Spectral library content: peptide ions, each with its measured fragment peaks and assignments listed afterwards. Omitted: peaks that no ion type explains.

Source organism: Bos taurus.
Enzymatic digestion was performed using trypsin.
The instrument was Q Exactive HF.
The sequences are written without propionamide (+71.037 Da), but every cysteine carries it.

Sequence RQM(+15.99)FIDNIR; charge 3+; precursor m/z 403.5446
84.045 10 "Q-17 immonium"
86.097 100 "L/I immonium"
120.081 44 "F immonium"
175.118 20 "y1"
216.604 20 "b3^2"
230.077 8 "internal DN"
285.162 5 "b2"
288.202 11 "y2"
368.201 5 "b3-64"
432.201 21 "b3"
517.272 33 "y4"
551.277 14 "a4"
579.269 9 "b4"
630.350 6 "y5"
Chance of being right: 99%

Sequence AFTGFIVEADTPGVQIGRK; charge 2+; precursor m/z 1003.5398
191.118 14 "a2"
219.113 17 "b2"
306.145 27 "internal FTG"
318.182 12 "internal GFI"
320.161 9 "b3"
359.172 18 "b4-18"
360.234 19 "y3"
377.182 27 "b4"
419.230 14 "internal TGFI"
453.212 6 "internal FTGF"
496.255 30 "a5"
506.238 20 "b5-18"
524.250 46 "b5"
571.323 5 "y11^2"
601.380 17 "y5"
609.341 15 "a6"
619.324 22 "b6-18"
637.334 29 "b6"
708.409 6 "a7"
718.386 14 "b7-18"
736.403 13 "b7"
741.920 10 "y14^2"
757.466 7 "y7"
815.450 6 "y15^2"
843.959 6 "y16^2"
854.519 83 "y8"
865.446 7 "b8"
894.491 16 "y17^2"
955.568 98 "y9"
994.538 9 "parent-18^2"
995.030 17 "parent-17^2"
1070.595 43 "y10"
1141.632 64 "y11"
1252.659 9 "y12-18"
1270.675 98 "y12"
1352.727 7 "y13-17"
1369.744 100 "y13"
1482.826 42 "y14"
1629.891 7 "y15"
1686.910 7 "y16"
Chance of being right: 99%

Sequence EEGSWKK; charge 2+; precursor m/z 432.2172
60.045 8 "S immonium"
84.045 22 "E-18 immonium"
84.081 37 "K-17 immonium"
101.108 3 "K immonium"
102.055 21 "a1"
129.102 49 "y1-18"
130.087 18 "y1-17"
147.113 32 "y1"
159.091 18 "W immonium"
231.097 14 "a2"
241.082 27 "b2-18"
257.196 4 "y2-18"
259.094 3 "b2"
274.663 3 "y4^2"
275.209 10 "y2"
303.175 18 "y5^2"
358.690 8 "y6-18^2"
367.697 3 "y6^2"
385.136 4 "b4-18"
423.211 100 "parent-18^2"
461.289 5 "y3"
605.340 24 "y5"
717.321 5 "b6"
Chance of being right: 99%

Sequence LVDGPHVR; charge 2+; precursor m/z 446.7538
70.066 13 "P immonium"
72.081 34 "V immonium"
86.097 100 "L/I immonium"
110.071 21 "H immonium"
155.081 3 "internal GP"
175.119 22 "y1"
185.165 82 "a2"
213.160 18 "b2"
274.189 3 "y2"
283.164 17 "y5^2"
328.185 3 "b3"
340.677 12 "y6^2"
390.213 12 "y7^2"
508.299 6 "y4"
565.322 35 "y5"
680.347 42 "y6"
779.411 4 "y7"
Chance of being right: 99%

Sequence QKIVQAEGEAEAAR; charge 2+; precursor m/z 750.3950
175.119 16 "y1"
239.150 39 "b2-18"
240.134 30 "b2-17"
317.193 12 "y3"
353.219 18 "b3-17"
370.244 31 "b3"
452.281 9 "b4-17"
703.331 9 "y7"
741.388 83 "parent-18^2"
741.883 100 "parent-17^2"
832.379 20 "y8"
903.427 50 "y9"
1031.467 47 "y10"
1130.538 73 "y11"
1243.626 39 "y12"
Chance of being right: 99%